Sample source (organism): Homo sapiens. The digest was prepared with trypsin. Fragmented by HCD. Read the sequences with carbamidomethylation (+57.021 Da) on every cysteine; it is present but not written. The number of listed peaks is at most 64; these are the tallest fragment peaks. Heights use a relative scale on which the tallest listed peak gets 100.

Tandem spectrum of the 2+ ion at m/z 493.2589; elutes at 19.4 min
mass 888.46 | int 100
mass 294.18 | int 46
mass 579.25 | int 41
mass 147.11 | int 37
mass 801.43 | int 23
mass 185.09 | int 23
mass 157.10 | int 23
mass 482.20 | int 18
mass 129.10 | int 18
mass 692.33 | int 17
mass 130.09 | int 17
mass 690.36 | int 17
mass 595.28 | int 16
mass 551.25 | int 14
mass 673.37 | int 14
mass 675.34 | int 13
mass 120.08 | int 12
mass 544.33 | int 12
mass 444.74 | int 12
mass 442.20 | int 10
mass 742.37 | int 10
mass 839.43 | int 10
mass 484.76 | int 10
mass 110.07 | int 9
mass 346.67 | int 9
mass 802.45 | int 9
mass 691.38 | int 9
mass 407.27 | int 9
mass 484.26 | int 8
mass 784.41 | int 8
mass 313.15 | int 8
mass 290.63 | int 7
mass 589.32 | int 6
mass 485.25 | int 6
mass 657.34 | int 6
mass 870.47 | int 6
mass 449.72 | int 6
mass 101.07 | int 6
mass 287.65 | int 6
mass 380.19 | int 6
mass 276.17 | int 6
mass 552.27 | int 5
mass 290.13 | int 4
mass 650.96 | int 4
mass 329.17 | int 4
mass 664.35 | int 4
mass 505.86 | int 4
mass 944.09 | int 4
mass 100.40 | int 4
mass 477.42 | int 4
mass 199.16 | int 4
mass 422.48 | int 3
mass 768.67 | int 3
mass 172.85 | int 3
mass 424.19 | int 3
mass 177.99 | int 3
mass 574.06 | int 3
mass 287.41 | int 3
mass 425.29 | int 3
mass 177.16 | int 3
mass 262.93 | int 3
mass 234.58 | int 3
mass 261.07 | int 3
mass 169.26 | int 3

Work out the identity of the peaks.
y1 +K = 147.11, y2 +F = 294.18, y3 +I = 407.27, y4 +H = 544.33, y5 +E = 673.37, y6 +Q = 801.43, y7 +S = 888.46, y7(2+) = 444.74, b2 +PS = 185.09, b3 +Q = 313.15, b4 +E = 442.20, b5 +H = 579.25, b5(2+) = 290.13, b6 +I = 692.33, b6(2+) = 346.67, y1-H2O = 129.10, y1-NH3 = 130.09, y2-H2O = 276.17, y6-NH3 = 784.41, b4-H2O = 424.19, a2 = 157.10, a5 = 551.25, p-H2O(2+) = 484.26, internal EHI = 380.19, internal SQEH = 482.20, immonium Q = 101.07, immonium H = 110.07, immonium F = 120.08, p-H2O(2+) iso1 = 484.76

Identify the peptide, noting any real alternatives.
PSQEHIFK
Confidence: 99%

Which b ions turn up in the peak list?
b2, b3, b4, b5 and b6.